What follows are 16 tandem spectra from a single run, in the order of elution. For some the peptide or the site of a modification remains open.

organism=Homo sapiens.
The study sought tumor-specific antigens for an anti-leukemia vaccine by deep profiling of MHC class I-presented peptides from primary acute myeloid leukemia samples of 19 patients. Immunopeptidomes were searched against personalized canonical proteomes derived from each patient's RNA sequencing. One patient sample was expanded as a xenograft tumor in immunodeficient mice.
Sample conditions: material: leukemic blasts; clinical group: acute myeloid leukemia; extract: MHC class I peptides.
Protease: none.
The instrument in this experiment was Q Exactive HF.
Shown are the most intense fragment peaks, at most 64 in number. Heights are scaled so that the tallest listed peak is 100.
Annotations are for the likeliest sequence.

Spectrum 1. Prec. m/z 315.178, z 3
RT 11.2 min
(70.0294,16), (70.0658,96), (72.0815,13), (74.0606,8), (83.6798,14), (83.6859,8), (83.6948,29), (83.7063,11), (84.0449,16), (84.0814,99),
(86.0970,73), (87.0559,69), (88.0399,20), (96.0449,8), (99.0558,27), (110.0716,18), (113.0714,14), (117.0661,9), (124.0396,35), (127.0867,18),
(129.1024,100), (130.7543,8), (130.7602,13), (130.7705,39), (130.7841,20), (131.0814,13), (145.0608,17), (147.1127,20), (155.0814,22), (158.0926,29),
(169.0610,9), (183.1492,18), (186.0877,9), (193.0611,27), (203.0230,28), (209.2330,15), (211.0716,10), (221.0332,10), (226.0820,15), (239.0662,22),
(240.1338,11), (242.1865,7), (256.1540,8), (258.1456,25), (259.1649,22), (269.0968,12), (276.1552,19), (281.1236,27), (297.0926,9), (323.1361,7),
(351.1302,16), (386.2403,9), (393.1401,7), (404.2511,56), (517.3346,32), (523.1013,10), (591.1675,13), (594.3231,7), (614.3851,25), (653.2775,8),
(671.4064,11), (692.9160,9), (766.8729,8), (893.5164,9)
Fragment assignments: y1 +K = 147.11 | y1++ = 74.06 | y2 +E = 276.16 | y3 +K = 404.25 | y4 +I = 517.33 | y5 +P = 614.39 | y6 +G = 671.41 | b2 +NA = 186.09 | y1-H2O = 129.10 | y2-H2O = 258.15 | y3-H2O = 386.24 | b2-NH3 = 169.06 | a1 = 87.06 | a2 = 158.09 | imm P = 70.07 | imm E-H2O = 84.04 | imm K-NH3 = 84.08 | imm L/I = 86.10
Sequences that fit:
  NASGPIKEK	99%
Intensity explained: 50%
Protein match: Lymphoid-specific helicase (HELLS, Q9NRZ9)
Residues the ladder does not order: N1-A2

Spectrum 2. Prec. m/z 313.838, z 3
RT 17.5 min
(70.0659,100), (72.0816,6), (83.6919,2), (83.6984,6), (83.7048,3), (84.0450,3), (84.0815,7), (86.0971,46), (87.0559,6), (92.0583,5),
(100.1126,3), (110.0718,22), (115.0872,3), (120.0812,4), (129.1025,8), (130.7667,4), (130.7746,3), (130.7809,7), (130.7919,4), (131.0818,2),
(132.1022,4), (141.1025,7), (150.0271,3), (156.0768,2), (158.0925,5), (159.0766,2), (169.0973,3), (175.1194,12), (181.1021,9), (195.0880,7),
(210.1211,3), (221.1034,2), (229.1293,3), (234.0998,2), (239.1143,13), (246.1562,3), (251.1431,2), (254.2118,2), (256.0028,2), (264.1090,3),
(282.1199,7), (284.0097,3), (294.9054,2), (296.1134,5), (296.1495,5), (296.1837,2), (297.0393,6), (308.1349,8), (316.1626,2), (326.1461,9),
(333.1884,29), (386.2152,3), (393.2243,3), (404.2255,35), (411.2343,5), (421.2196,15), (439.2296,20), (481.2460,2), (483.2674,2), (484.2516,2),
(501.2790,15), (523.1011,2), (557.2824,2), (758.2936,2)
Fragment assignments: y1 +R = 175.12 | y2 +A = 246.16 | y3 +S = 333.19 | y4 +A = 404.23 | y5 +P = 501.28 | y5++ = 251.14 | b2 +HT = 239.11 | b3 +S = 326.15 | b4 +L = 439.23 | y1-NH3 = 158.09 | y2-NH3 = 229.13 | y3-NH3 = 316.16 | y4-H2O = 386.22 | y5-H2O = 483.27 | y5-NH3 = 484.25 | b2-H2O = 221.10 | b3-H2O = 308.13 | b4-H2O = 421.22 | a4 = 411.23 | int. AS-CO = 131.08 | int. PA-CO = 141.10 | int. AS = 159.08 | int. PA = 169.10 | imm P = 70.07 | imm L/I = 86.10 | imm H = 110.07
Sequences that fit:
  HTSLPASAR	99%
Intensity explained: 70%
Protein match: Carbohydrate sulfotransferase 12 (CHST12, Q9NRB3)
Residues the ladder does not order: H1-T2

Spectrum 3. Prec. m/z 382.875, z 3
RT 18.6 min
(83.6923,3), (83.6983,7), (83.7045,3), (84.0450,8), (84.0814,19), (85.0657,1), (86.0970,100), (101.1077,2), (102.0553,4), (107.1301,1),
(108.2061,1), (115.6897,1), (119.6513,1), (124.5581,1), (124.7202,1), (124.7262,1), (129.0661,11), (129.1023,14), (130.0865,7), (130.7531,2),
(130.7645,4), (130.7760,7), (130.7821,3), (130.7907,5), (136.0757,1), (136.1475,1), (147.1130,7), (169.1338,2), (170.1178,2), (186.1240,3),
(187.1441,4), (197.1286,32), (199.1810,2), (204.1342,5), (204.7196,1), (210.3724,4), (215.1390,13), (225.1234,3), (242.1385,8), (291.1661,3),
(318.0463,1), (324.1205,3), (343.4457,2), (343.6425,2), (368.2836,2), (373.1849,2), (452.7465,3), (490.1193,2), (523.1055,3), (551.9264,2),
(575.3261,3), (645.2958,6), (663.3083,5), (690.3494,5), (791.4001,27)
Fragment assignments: y1 +K = 147.11 | y2 +G = 204.13 | y3 +S = 291.17 | y5 +RQ = 575.33 | y6 +D = 690.35 | y7 +T = 791.40 | y8++ +I = 452.75 | y1-H2O = 129.10 | y1-NH3 = 130.09 | y2-H2O = 186.12 | b2-H2O = 225.12 | a1 = 102.06 | a2 = 215.14 | int. TDR = 373.18 | imm E-H2O = 84.05 | imm K-NH3 = 84.08 | imm L/I = 86.10 | imm K = 101.11
Sequences that fit:
  EIITDRQSGK	99%
Intensity explained: 62%
Protein match: Heterogeneous nuclear ribonucleoproteins A2/B1 (HNRNPA2B1, P22626)
Residues the ladder does not order: E1-I2, R6-Q7

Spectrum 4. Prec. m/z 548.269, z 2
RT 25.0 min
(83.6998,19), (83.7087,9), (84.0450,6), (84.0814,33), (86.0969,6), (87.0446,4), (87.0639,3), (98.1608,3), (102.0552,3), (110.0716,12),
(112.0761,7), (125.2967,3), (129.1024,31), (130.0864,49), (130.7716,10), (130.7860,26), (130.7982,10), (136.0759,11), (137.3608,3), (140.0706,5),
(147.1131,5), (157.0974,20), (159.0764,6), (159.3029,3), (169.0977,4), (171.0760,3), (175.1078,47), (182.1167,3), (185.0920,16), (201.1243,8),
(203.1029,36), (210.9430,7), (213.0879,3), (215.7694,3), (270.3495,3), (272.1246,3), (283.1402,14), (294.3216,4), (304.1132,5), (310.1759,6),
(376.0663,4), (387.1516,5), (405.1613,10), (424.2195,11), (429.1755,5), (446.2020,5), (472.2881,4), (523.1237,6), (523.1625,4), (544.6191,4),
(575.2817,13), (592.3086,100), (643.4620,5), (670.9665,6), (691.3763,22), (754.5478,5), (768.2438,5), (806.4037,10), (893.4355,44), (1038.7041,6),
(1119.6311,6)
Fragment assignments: y1 +K = 147.11 | y2 +Y = 310.18 | y3 +N = 424.22 | y5 +PA = 592.31 | y6 +V = 691.38 | y7 +D = 806.40 | y8 +S = 893.44 | b2 +TT = 203.10 | b4 +SD = 405.16 | y1-H2O = 129.10 | y1-NH3 = 130.09 | y5-NH3 = 575.28 | b2-H2O = 185.09 | b3-H2O = 272.12 | b4-H2O = 387.15 | a2 = 175.11 | int. PA = 169.10 | int. PAN = 283.14 | int. TSD = 304.11 | int. PANY = 446.20 | imm K-NH3 = 84.08 | imm Y = 136.08
Sequences that fit:
  TTSDVPANYK	99%
Intensity explained: 65%
Protein match: TBC1 domain family member 22B (TBC1D22B, Q9NU19)
Residues the ladder does not order: P6-A7

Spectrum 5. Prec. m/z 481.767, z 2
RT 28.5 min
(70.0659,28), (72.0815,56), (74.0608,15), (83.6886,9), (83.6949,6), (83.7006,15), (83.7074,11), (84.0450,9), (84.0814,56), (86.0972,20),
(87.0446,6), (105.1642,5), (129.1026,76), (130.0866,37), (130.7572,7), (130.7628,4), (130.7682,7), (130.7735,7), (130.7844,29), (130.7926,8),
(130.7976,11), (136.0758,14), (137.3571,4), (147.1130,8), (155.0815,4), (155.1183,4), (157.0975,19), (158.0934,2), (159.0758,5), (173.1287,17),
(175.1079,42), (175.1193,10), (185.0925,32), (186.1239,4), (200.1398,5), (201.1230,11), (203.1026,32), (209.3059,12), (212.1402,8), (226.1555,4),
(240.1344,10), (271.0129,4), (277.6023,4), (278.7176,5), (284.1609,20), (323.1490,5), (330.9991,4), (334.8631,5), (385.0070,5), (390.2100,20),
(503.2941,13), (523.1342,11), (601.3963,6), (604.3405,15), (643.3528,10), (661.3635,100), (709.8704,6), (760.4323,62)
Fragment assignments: y1 +R = 175.12 | y3 +SQ = 390.21 | y4 +L = 503.29 | y5 +T = 604.34 | y6 +G = 661.36 | y7 +V = 760.43 | b2 +TT = 203.10 | y1-NH3 = 158.09 | y6-H2O = 643.35 | b2-H2O = 185.09 | b3-H2O = 284.16 | a1 = 74.06 | a2 = 175.11 | int. VG-CO = 129.10 | int. VG = 157.10 | int. GT = 159.08 | int. TV-CO = 173.13 | int. TV = 201.12 | imm V = 72.08 | imm Q-NH3 = 84.05 | imm L/I = 86.10
Sequences that fit:
  TTVGTLSQR	99%
Intensity explained: 61%
Protein match: 26S proteasome non-ATPase regulatory subunit 7 (PSMD7, P51665)
Residues the ladder does not order: S7-Q8

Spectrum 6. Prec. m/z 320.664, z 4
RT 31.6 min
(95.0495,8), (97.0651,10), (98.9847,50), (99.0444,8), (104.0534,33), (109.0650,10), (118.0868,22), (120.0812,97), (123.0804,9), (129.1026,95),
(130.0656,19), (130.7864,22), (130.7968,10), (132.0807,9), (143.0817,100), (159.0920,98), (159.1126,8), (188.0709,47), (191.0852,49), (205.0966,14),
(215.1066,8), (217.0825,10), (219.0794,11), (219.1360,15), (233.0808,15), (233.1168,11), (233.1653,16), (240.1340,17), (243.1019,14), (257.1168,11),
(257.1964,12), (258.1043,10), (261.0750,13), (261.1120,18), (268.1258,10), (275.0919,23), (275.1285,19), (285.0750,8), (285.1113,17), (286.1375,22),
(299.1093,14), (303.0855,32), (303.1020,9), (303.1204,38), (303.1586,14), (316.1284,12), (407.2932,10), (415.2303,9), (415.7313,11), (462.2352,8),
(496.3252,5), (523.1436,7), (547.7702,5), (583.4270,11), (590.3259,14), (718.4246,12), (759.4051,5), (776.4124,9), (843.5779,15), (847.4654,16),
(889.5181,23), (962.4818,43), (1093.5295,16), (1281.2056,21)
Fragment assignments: y1 +W = 205.10 | y3 +KE = 462.24 | y4 +K = 590.33 | y5 +K = 718.42 | y6 +E = 847.47 | y7 +D = 962.48 | y8 +M = 1093.53 | y2-H2O = 316.13 | y6-H2O++ = 415.23 | a2 = 159.11 | imm M = 104.05 | imm W = 159.09
Sequences that fit:
  VSMDEKKKEW	99%
Intensity explained: 21%
Protein match: Surfeit locus protein 4 (SURF4, O15260)
Residues the ladder does not order: V1-S2, K8-E9

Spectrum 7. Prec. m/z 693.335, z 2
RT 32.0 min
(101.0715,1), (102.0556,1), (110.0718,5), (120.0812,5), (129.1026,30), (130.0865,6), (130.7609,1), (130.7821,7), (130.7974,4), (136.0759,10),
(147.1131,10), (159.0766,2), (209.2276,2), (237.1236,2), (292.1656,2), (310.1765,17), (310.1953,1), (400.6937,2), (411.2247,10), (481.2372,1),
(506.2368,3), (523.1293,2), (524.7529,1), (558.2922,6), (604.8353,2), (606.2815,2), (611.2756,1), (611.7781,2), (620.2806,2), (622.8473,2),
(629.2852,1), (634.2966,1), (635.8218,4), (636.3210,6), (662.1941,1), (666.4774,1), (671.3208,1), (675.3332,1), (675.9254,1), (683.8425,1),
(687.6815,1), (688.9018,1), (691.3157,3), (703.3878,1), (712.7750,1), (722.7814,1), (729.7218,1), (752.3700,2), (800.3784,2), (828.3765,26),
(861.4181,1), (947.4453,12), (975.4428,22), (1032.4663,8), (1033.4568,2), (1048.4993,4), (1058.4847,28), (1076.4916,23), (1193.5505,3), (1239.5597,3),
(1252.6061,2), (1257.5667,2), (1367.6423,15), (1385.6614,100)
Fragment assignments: y1 +K = 147.11 | y2 +Y = 310.18 | y3 +T = 411.22 | y4 +F = 558.29 | y6 +GH = 752.37 | y10++ = 635.82 | b4 = 506.24 | b5 +Q = 634.30 | b6 +G = 691.32 | b7 +H = 828.38 | b8 +F = 975.44 | b9 +T = 1076.49 | b10 +Y = 1239.56 | b10++ = 620.28 | y1-H2O = 129.10 | y1-NH3 = 130.09 | y2-H2O = 292.17 | b9-H2O = 1058.48 | b10-H2O++ = 611.28 | a2 = 159.08 | a7 = 800.38 | a8 = 947.45 | a9 = 1048.50 | precursor = 1385.66 | imm Q = 101.07 | imm H = 110.07 | imm F = 120.08 | imm Y = 136.08
Sequences that fit:
  DAYRQGHFTYK	99%
Intensity explained: 80%
Protein match: Structural maintenance of chromosomes protein 6 (SMC6, Q96SB8)
Residues the ladder does not order: A2-R4

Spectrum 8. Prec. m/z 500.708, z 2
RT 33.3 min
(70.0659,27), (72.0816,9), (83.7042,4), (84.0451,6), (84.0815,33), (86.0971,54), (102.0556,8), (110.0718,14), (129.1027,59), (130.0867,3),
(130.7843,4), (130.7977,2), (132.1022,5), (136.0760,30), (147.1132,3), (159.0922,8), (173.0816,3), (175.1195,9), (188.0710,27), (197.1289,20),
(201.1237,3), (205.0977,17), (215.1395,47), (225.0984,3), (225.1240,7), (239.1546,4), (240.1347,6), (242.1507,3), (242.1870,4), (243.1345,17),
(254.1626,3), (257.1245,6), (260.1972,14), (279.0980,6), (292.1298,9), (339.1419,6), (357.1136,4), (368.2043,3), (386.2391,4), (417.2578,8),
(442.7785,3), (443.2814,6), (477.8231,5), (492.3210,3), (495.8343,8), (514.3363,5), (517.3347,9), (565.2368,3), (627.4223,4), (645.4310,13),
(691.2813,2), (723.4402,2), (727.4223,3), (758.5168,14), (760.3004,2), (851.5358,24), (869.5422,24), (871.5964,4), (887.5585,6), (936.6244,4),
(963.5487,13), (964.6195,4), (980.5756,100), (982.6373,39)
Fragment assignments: y1 +W = 205.10 | y2 +S = 292.13 | b2 +HS = 225.10 | b3 +N = 339.14 | b5 +PE = 565.24 | b7-H2O = 691.28 | imm P = 70.07 | imm E-H2O = 84.05 | imm E = 102.06 | imm H = 110.07 | imm W = 159.09
Sequences that fit:
  HSNPEGSSW	90%
Intensity explained: 13%
Protein match: Tectonin beta-propeller repeat-containing protein 1 (TECPR1, Q7Z6L1)
Residues the ladder does not order: H1-S2, P4-E5, G6-S7

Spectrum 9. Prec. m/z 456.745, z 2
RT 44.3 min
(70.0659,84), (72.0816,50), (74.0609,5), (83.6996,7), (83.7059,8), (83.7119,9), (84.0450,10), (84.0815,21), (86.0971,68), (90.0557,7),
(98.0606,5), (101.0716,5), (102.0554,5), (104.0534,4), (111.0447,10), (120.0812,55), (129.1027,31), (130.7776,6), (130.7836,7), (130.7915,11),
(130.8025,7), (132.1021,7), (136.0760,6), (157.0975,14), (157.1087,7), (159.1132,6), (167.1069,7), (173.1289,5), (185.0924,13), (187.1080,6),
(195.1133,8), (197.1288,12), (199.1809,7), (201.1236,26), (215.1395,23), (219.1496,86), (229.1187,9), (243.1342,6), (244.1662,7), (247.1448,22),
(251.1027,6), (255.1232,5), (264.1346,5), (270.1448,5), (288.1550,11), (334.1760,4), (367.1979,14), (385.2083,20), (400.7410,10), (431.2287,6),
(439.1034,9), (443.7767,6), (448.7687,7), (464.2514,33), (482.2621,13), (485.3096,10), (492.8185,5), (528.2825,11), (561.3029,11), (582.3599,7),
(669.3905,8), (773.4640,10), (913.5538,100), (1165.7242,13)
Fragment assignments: y1 +A = 90.06 | y3 +PT = 288.16 | y4 +P = 385.21 | y5 +P = 482.26 | b2 +FV = 247.14 | b3 +S = 334.18 | b4 +P = 431.23 | b5 +P = 528.28 | y3-H2O = 270.14 | y4-H2O = 367.20 | y5-H2O = 464.25 | y6-H2O = 561.30 | a2 = 219.15 | int. SP-CO = 157.10 | int. VS-CO = 159.11 | int. SP = 185.09 | int. VS = 187.11 | int. PP = 195.11 | imm P = 70.07 | imm V = 72.08 | imm T = 74.06 | imm F = 120.08
Sequences that fit:
  FVSPPPPTA	99%
Intensity explained: 47%
Protein match: Interferon regulatory factor 2-binding protein 2 (IRF2BP2, Q7Z5L9)
Residues the ladder does not order: F1-V2, P7-T8

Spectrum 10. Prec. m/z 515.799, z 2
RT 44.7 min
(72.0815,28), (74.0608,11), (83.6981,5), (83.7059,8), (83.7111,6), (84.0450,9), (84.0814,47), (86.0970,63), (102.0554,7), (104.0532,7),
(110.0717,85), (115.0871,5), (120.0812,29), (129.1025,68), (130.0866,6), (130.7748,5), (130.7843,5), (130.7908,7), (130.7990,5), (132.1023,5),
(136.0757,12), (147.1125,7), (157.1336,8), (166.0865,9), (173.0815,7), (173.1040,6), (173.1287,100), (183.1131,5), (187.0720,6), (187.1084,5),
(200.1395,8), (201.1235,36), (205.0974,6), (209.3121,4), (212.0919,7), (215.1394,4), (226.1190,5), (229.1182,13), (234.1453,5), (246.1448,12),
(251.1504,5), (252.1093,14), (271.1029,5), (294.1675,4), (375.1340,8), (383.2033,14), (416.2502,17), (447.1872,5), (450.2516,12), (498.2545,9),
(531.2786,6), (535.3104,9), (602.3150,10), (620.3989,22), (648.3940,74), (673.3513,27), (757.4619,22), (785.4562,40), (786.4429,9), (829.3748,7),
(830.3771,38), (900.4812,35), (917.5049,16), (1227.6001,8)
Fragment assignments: y1 +I = 132.10 | y2 +N = 246.14 | y3 +H = 383.20 | b2 +HR = 294.17 | b5 +AGL = 535.31 | b6 +L = 648.39 | b7 +H = 785.46 | b8++ +N = 450.25 | y2-NH3 = 229.12 | a6 = 620.40 | a7 = 757.46 | imm L/I = 86.10 | imm H = 110.07
Sequences that fit:
  HRAGLLHNI	90%
Intensity explained: 34%
Protein match: DNA-dependent protein kinase catalytic subunit (PRKDC, P78527)
Residues the ladder does not order: H1-R2, A3-L5

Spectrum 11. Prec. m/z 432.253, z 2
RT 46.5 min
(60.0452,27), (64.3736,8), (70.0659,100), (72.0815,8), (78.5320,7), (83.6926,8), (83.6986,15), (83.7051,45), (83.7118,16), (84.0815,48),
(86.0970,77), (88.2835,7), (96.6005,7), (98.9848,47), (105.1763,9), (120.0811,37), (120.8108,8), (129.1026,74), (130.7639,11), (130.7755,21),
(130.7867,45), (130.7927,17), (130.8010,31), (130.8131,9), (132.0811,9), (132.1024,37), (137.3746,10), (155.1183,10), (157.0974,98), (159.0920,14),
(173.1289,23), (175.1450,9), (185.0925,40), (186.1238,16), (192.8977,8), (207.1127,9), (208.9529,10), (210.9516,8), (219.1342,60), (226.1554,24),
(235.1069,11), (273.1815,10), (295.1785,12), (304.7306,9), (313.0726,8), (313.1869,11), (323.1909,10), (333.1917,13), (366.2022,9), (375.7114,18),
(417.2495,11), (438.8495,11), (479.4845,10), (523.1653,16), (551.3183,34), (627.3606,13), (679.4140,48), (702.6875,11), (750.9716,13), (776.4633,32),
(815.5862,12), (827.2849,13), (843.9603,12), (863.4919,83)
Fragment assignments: y1 +L = 132.10 | y2 +S = 219.13 | y3 +F = 366.20 | y5 +GK = 551.32 | y6 +K = 679.41 | y7 +P = 776.46 | b2 +SP = 185.09 | b3 +K = 313.19 | b6++ +GKF = 323.19 | b3-H2O = 295.18 | b6-H2O = 627.36 | a1 = 60.05 | a2 = 157.10 | int. KG = 186.12 | int. FS-CO = 207.11 | int. PK = 226.16 | int. FS = 235.11 | int. GKF = 333.19 | imm P = 70.07 | imm K-NH3 = 84.08 | imm L/I = 86.10 | imm F = 120.08
Sequences that fit:
  SPKGKFSL	90%
Intensity explained: 51%
Protein match: Neuroblast differentiation-associated protein AHNAK (AHNAK, Q09666)
Residues the ladder does not order: G4-K5

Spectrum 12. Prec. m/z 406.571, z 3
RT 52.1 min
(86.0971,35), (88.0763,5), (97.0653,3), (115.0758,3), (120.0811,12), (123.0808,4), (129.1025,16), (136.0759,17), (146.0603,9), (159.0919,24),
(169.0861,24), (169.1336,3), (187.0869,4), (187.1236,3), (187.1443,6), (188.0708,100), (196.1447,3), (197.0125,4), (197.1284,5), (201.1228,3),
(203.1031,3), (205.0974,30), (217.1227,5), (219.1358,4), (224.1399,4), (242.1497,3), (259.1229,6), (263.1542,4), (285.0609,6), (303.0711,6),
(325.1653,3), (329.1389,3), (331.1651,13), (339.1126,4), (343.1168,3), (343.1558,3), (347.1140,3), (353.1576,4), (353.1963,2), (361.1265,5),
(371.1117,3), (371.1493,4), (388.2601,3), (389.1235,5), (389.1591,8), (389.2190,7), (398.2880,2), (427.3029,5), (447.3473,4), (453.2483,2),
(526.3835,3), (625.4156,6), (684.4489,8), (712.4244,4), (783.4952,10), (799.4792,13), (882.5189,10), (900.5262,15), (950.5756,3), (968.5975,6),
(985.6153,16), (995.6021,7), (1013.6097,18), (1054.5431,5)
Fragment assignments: y1 +W = 205.10 | b3 +RLK = 398.29 | b4 +K = 526.38 | b6 +SA = 684.45 | b7 +D = 799.48 | b8 +T = 900.53 | b9 +L = 1013.61 | y1-H2O = 187.09 | b8-H2O = 882.52 | b9-H2O = 995.60 | a9 = 985.62 | imm L/I = 86.10 | imm W = 159.09
Sequences that fit:
  RLKKSADTLW	99%
Intensity explained: 33%
Protein match: L-lactate dehydrogenase A chain (LDHA, P00338)
Residues the ladder does not order: R1-K3, S5-A6

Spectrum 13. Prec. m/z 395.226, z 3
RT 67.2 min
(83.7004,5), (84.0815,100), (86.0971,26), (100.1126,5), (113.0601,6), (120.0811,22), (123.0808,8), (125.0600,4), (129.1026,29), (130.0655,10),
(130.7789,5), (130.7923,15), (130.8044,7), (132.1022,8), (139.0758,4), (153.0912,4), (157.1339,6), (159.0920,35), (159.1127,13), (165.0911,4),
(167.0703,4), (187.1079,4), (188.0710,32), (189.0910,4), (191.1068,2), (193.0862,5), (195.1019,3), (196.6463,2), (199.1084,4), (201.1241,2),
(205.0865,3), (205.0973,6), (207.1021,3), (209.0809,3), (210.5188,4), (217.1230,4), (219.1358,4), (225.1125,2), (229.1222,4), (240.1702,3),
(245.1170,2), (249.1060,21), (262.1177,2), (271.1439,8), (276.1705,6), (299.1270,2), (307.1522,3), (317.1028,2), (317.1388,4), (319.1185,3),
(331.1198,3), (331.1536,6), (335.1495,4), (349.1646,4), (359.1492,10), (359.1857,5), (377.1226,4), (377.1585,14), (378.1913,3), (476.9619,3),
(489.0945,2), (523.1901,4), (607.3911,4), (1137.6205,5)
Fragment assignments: no ion series assigned
Sequences that fit: no peptide assigned

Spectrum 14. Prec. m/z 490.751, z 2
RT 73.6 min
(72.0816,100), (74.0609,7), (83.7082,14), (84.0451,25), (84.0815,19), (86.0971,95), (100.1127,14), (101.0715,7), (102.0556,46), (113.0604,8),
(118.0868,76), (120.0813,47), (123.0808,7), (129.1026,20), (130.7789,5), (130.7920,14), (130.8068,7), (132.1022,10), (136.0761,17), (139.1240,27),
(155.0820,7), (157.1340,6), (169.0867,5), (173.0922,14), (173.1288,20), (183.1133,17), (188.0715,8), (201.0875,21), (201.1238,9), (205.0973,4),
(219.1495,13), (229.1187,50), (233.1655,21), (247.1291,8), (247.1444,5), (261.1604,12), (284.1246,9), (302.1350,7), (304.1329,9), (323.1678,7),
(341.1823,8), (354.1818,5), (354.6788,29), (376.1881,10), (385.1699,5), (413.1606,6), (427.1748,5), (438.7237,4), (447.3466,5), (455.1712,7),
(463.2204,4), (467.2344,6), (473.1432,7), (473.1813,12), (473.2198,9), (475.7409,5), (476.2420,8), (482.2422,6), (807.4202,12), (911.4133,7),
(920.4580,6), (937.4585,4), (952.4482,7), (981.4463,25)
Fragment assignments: y1 +V = 118.09 | y2 +E = 247.13 | b2 +FL = 261.16 | b3 +D = 376.19 | b4 +S = 463.22 | y2-H2O = 229.12 | a2 = 233.17 | precursor-NH3++ = 482.24 | int. TA-H2O = 155.08 | int. TA = 173.09 | int. VT-CO = 173.13 | int. VT-H2O = 183.11 | int. AE = 201.09 | int. VT = 201.12 | int. DSV-H2O = 284.12 | int. DSV = 302.14 | imm V = 72.08 | imm T = 74.06 | imm E-H2O = 84.05 | imm L/I = 86.10 | imm E = 102.06 | imm F = 120.08
Sequences that fit:
  FLDSVTAEV	80%
  anything else	20%

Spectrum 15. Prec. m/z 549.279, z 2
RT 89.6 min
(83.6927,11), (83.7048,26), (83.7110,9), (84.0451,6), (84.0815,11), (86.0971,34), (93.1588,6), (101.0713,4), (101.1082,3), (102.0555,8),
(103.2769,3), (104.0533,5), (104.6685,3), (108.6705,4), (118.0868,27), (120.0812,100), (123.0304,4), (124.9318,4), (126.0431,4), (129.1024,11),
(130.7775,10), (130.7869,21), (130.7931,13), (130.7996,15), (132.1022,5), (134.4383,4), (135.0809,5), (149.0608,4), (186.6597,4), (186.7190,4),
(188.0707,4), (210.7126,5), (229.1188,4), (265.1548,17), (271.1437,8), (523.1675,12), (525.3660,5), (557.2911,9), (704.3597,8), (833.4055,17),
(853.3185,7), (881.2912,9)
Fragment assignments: y1 +V = 118.09 | y2 +F = 265.15 | b5 = 557.29 | b6 +F = 704.36 | b7 +E = 833.41 | a1 = 101.11 | int. LD = 229.12 | imm E-H2O = 84.05 | imm K-NH3 = 84.08 | imm L/I = 86.10 | imm E = 102.06 | imm F = 120.08
Sequences that fit:
  KLDEAFEFV	85%
  anything else	15%
Intensity explained: 52%
Protein match: Dual specificity protein phosphatase 1 (DUSP1, P28562)
Residues the ladder does not order: K1-A5

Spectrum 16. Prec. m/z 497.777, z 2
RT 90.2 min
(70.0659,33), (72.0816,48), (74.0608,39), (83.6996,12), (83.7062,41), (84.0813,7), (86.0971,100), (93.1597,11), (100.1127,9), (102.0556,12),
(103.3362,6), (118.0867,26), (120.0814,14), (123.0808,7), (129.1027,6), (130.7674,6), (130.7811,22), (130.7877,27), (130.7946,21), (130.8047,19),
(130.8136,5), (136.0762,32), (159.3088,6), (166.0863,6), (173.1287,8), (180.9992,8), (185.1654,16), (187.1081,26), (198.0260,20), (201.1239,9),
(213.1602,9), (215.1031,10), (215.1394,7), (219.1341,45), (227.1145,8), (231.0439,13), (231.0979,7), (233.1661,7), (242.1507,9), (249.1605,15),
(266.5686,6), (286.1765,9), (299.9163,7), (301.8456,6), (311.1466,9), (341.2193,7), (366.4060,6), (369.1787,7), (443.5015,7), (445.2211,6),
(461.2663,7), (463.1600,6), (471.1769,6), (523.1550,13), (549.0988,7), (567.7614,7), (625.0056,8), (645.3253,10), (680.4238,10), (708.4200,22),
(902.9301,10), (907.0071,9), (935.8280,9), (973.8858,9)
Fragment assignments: no ion series assigned
Sequences that fit: unassigned